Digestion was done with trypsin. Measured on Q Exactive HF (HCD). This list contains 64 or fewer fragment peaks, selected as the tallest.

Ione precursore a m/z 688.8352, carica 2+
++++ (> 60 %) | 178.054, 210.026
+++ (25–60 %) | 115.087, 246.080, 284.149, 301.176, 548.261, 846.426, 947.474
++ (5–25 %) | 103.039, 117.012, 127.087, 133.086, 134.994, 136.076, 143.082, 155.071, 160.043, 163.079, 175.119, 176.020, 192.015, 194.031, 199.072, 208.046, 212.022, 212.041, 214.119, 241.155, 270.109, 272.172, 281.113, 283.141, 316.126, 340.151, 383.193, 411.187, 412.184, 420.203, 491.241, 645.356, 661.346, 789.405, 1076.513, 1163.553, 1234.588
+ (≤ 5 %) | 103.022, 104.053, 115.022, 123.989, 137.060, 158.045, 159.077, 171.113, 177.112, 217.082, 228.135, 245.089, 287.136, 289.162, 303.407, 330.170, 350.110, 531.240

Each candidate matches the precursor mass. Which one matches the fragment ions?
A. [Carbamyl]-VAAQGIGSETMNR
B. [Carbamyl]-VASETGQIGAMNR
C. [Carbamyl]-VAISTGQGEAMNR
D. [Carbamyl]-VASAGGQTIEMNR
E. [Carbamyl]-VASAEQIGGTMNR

B - [Carbamyl]-VASETGQIGAMNR. The matched b and y ions number 7 for A, 15 for B, 8 for C, 8 for D and 8 for E.

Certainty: 85%
Marked peaks: 104.053 imm M, 115.087 a1, 143.082 b1, 175.119 y1, 214.119 b2, 283.141 b3-H2O, 287.136 internal TGQ, 289.162 y2, 412.184 b4-H2O, 420.203 y3, 491.241 y4, 531.240 b5, 548.261 y5, 661.346 y6, 789.405 y7, 846.426 y8, 947.474 y9, 1076.513 y10, 1163.553 y11, 1234.588 y12